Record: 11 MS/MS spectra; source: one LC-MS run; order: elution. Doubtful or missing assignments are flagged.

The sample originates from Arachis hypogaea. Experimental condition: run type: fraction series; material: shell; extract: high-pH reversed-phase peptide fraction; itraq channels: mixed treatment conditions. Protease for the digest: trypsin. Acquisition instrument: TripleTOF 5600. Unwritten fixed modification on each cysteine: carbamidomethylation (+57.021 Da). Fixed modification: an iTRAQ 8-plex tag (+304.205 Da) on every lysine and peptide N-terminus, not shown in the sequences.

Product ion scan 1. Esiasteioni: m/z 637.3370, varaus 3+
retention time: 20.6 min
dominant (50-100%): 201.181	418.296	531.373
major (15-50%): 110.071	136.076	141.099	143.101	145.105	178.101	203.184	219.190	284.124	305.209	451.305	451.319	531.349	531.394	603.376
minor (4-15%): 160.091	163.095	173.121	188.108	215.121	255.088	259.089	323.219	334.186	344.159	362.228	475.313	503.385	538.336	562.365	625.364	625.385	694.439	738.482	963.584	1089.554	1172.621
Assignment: LIYTEEDYQK 90%
Matched intensity: 32%; Order taken from the database: T4-Q9
Fragment ions: {"Y immonium": 136.076, "b1": 418.296, "y1": 451.319, "a2": 503.385, "b2": 531.373, "b3": 694.439}

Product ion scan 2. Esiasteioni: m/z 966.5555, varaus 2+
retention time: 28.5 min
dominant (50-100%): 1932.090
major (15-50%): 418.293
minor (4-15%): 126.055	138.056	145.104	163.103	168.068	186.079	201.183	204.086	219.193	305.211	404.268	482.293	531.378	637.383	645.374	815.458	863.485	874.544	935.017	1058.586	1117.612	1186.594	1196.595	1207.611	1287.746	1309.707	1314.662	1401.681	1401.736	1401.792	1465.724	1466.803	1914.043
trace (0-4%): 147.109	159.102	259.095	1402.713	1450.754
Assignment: ILSQQGGEAVYPLPR 90%
Matched intensity: 48%; Order taken from the database: G6-E8, A9-V10, Y11-R15
Fragment ions: {"tag ion": 305.211, "b1": 418.293, "b2": 531.378, "y5": 645.374, "b5": 874.544, "b8": 1117.612, "b10": 1287.746, "y12": 1314.662, "y13": 1401.736, "parent": 1932.090}

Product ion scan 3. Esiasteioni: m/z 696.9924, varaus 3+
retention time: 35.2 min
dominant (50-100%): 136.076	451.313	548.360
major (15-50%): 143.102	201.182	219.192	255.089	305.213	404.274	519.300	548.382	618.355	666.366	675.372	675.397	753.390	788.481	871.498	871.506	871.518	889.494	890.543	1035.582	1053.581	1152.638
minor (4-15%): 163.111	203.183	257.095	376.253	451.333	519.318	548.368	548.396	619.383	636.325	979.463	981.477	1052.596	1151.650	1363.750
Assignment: AMELDDEDISYLTNR 90%
Matched intensity: 18%; Order taken from the database: M2-E3, L4-D6, E7-I9, Y11-R15
Fragment ions: {"Y immonium": 136.076, "tag ion": 305.213, "b1": 376.253, "b3": 636.325, "y5": 666.366, "y6": 753.390, "b6": 979.463}

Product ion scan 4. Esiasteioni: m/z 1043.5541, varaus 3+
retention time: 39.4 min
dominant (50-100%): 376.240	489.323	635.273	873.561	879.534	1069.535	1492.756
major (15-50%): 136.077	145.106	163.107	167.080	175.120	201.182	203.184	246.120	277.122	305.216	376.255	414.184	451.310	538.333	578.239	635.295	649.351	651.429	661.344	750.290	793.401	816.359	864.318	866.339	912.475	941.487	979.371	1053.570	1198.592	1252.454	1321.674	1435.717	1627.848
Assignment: RAEIVFEGDGGGYYAWSSPMLSK 90%
Matched intensity: 24%; Protein's organism: Arachis hypogaea; Order taken from the database: R1-V5, F6-D9, Y13-W16, P19-M20, L21-S22
Fragment ions: {"Y immonium": 136.077, "y1": 451.310, "y3": 651.429, "b9^2": 661.344, "b5": 873.561, "y5": 879.534, "y7": 1053.570, "b9": 1321.674, "b11": 1435.717, "b12": 1492.756}

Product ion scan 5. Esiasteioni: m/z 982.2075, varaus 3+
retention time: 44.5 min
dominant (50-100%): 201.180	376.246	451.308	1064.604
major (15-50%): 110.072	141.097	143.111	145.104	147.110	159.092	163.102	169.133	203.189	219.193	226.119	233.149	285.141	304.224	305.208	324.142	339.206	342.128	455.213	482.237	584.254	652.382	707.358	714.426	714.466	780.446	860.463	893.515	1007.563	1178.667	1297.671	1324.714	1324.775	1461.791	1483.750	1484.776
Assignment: APQLPEDIEWHFIGNLQSNK 90%
Matched intensity: 43%; Order taken from the database: P2-L4, P5-E9, F12-I13, S18-N19
Fragment ions: {"H immonium": 110.072, "W immonium": 159.092, "tag ion": 305.208, "b1": 376.246, "y1": 451.308, "y3": 652.382, "b4": 714.426, "y4": 780.446, "y5": 893.515, "y6": 1007.563, "y7": 1064.604, "b9": 1297.671, "y9": 1324.714, "y10": 1461.791, "b10": 1483.750}

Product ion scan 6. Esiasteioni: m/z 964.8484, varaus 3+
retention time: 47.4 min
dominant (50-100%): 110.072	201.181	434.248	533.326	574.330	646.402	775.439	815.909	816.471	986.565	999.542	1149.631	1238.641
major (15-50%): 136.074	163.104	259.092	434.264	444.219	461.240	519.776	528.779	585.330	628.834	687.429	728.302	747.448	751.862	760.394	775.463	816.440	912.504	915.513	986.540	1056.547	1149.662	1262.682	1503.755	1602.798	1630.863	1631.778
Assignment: EVIEHSGLSMDQIYAVELIGGATR 99%
Matched intensity: 69%; Order taken from the database: M10-D11, E17-L18, G20-R24
Fragment ions: {"H immonium": 110.072, "Y immonium": 136.074, "b1": 434.248, "y5-NH3": 444.219, "y5": 461.240, "b7-H2O^2": 519.776, "b7^2": 528.779, "b2": 533.326, "y6": 574.330, "b8^2": 585.330, "b9^2": 628.834, "b3": 646.402, "a4": 747.448, "b11^2": 751.862, "b4": 775.439, "b12^2": 815.909, "y8": 816.471, "b5": 912.504, "y9": 915.513, "y10": 986.565, "b6": 999.542, "b7": 1056.547, "y11": 1149.631, "b9-H2O": 1238.641, "y12": 1262.682}

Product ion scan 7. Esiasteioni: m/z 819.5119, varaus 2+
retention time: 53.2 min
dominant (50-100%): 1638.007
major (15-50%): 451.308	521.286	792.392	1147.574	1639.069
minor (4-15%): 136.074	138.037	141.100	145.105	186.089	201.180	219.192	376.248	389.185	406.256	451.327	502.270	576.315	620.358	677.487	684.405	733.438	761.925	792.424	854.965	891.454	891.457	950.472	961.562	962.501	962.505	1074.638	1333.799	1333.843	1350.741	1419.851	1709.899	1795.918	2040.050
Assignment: TDVLLDLLK 90%
Matched intensity: 13%; Order taken from the database: L5-D6, L8-K9
Fragment ions: {"b1": 406.256, "b2": 521.286, "b3": 620.358, "y3": 677.487, "b4": 733.438, "b6": 961.562, "b7": 1074.638}

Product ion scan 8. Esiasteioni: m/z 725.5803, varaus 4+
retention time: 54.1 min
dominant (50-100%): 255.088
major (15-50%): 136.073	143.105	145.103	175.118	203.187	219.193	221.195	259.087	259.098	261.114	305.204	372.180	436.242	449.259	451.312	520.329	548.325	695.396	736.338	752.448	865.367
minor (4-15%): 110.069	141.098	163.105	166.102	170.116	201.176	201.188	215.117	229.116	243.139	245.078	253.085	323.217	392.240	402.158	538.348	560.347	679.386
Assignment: SGVFGPYNYDELMGSLEGNEGFGR 90%
Matched intensity: 31%; Order taken from the database: G5-L16, G18-G23
Fragment ions: {"Y immonium": 136.073, "y1": 175.118, "y2-NH3": 215.117, "b1": 392.240, "b2": 449.259, "a3": 520.329, "b3": 548.325, "b4": 695.396, "y7": 736.338, "y8": 865.367}

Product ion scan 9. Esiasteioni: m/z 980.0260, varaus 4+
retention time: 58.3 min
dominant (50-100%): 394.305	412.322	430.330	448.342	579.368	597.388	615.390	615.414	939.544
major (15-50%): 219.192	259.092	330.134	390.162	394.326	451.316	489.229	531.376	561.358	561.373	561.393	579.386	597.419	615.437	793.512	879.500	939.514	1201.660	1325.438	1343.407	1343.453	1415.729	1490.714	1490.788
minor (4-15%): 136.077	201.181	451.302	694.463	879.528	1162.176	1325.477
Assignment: LLYVTSSYGSDIPYEVSSSVELNGLPEYVK 60%
Fragment ions: {"Y immonium": 136.077, "y1": 451.316, "b2": 531.376, "b4": 793.512, "y5": 939.544, "b11": 1490.788}

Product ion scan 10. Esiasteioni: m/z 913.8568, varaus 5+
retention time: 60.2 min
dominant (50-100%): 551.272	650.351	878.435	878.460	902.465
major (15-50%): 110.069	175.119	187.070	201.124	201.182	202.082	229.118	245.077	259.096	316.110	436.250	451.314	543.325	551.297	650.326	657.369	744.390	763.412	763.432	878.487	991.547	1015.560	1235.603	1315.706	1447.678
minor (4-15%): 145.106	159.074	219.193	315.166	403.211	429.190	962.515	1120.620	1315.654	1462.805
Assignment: MDVIDLEDETIDAEILNSMAVTNEHFQTALGTSNPSALR 90%
Matched intensity: 62%; Protein's organism: Arachis hypogaea; Order taken from the database: E7-D8, E9-F26, Q27-A29, G31-T32, P35-L38
Fragment ions: {"H immonium": 110.069, "y1": 175.119, "int(DA)": 187.070, "int(VT)": 201.124, "int(NS)": 202.082, "int(ID)": 229.118, "int(ED)": 245.077, "int(LNS)": 315.166, "b1": 436.250, "y5": 543.325, "b2": 551.272, "b3": 650.351, "y6": 657.369, "y7": 744.390, "b4": 763.432, "b5": 878.460, "y9": 902.465, "b6": 991.547, "y10": 1015.560, "b8": 1235.603, "y13": 1315.706, "b10-H2O": 1447.678}

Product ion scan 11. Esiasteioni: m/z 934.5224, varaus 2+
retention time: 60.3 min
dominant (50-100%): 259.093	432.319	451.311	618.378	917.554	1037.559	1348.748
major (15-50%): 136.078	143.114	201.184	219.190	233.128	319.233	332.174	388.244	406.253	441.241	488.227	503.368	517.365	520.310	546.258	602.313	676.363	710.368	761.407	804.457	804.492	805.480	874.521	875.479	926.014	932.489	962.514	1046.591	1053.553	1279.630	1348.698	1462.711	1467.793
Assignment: TNPVVAEIFSLMSR 60%
Fragment ions: {"b1": 406.253, "b2": 520.310, "parent-NH3^2": 926.014, "y9": 1053.553, "y12": 1348.748}